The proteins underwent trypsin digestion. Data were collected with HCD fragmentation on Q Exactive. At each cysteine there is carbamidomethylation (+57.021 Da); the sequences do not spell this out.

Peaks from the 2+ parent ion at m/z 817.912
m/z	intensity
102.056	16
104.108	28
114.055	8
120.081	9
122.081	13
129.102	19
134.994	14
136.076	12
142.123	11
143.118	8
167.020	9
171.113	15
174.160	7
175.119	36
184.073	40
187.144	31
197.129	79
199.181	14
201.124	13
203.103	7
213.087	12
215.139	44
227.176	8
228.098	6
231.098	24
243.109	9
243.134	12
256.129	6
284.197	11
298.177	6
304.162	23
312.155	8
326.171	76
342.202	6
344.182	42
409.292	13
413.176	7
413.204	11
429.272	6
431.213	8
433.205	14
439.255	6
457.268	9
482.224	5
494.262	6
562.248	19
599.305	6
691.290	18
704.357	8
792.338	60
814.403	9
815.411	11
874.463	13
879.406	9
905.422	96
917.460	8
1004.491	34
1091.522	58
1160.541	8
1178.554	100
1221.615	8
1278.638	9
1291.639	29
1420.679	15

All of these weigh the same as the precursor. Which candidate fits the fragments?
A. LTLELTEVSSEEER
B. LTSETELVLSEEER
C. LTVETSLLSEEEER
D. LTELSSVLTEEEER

Answer: D, LTELSSVLTEEEER. Matched b and y ions: 8 for A, 7 for B, 9 for C and 15 for D.

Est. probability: 99%
Ion assignments:
y1	175.119
y2	304.162
y3	433.205
y4	562.248
y5	691.290
y6	792.338
y7	905.422
y8	1004.491
y9	1091.522
y10	1178.554
y11	1291.639
y12	1420.679
b2	215.139
b3	344.182
b4	457.268
y10-H2O	1160.541
b2-H2O	197.129
b3-H2O	326.171
b4-H2O	439.255
a2	187.144
a4	429.272
internal-LS	201.124
internal-TE-CO	203.103
internal-TE-H2O	213.087
internal-TE	231.098
internal-EL	243.134
internal-TELS	431.213
Imm-E	102.056